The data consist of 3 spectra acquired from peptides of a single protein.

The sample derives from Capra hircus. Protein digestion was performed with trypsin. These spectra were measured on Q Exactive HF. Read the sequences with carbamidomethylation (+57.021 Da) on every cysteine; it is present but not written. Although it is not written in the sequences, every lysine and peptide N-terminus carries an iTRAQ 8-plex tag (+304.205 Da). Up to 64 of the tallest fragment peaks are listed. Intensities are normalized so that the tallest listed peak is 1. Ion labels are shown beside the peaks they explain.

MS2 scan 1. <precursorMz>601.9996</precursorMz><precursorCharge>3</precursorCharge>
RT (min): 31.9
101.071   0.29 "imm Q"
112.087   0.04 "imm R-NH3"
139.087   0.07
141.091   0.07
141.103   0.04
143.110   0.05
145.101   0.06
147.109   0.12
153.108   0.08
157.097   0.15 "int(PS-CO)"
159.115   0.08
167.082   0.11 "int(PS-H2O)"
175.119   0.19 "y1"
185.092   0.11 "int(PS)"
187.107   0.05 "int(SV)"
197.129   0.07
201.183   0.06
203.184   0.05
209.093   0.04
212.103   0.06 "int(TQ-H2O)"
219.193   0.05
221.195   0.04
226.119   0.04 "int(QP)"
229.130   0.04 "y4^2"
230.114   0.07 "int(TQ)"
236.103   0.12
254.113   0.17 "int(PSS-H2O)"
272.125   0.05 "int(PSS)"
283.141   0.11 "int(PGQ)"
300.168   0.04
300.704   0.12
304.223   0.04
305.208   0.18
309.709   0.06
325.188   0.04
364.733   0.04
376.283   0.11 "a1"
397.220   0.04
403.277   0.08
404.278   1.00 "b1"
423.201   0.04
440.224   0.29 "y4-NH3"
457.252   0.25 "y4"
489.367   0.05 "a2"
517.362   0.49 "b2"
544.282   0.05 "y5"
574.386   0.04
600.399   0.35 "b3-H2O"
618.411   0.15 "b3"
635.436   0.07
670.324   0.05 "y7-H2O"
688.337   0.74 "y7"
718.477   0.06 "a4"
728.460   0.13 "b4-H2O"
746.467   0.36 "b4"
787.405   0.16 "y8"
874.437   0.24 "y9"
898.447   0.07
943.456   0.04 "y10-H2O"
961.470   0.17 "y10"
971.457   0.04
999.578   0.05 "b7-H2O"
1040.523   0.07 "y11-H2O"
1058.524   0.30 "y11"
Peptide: VLTQPSSVSGSPGQR
Estimated probability: 99%

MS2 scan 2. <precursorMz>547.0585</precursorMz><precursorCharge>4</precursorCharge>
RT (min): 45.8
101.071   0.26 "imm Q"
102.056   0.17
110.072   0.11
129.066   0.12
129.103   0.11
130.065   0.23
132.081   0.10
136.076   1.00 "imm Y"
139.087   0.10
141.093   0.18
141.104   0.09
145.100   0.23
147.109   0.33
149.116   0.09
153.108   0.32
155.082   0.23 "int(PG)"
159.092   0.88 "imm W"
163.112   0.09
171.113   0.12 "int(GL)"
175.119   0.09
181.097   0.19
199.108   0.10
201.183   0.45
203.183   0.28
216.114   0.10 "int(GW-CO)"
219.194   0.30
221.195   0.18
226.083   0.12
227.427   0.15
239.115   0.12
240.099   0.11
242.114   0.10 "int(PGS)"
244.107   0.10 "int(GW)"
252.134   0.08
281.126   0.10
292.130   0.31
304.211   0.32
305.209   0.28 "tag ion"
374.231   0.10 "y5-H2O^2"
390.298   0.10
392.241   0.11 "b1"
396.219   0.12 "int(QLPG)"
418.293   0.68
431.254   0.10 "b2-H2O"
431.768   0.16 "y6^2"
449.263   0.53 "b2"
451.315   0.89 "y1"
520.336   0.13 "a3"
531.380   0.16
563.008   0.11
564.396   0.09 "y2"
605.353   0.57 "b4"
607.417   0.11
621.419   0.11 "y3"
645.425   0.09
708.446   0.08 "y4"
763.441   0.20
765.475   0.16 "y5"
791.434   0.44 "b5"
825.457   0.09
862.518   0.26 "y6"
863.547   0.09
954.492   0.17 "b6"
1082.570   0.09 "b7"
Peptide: SGVGWYQQLPGSGLK
Estimated probability: 99%

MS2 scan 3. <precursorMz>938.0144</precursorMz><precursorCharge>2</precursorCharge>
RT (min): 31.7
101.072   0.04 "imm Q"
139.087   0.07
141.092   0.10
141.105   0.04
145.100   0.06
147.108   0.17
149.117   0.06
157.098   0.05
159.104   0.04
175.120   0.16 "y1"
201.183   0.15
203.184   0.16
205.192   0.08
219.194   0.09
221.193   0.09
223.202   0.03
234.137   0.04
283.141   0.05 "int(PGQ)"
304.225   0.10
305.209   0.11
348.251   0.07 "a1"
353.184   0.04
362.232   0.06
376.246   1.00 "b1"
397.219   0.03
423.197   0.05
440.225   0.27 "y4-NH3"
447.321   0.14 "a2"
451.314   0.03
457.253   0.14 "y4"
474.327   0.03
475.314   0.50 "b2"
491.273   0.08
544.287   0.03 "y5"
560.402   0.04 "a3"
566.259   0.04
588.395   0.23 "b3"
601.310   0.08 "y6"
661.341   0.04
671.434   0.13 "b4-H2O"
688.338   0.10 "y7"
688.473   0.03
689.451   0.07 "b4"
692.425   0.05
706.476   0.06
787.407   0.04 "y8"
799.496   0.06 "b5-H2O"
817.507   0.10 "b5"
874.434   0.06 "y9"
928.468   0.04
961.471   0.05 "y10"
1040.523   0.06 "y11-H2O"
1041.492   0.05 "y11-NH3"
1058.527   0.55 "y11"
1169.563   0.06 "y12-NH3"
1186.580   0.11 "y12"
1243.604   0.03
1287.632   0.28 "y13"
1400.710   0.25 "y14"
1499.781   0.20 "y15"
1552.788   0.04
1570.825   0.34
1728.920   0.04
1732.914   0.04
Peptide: AVLTQPSSVSGSPGQR
Estimated probability: 99%

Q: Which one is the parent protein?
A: Ig-like domain-containing protein (A0A452E9L8).

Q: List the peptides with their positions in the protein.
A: AVLTQPSSVSGSPGQR (20-35), VLTQPSSVSGSPGQR (21-35), SGVGWYQQLPGSGLK (48-62).

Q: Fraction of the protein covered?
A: The protein has 138 residues and they cover 31 of them (22%).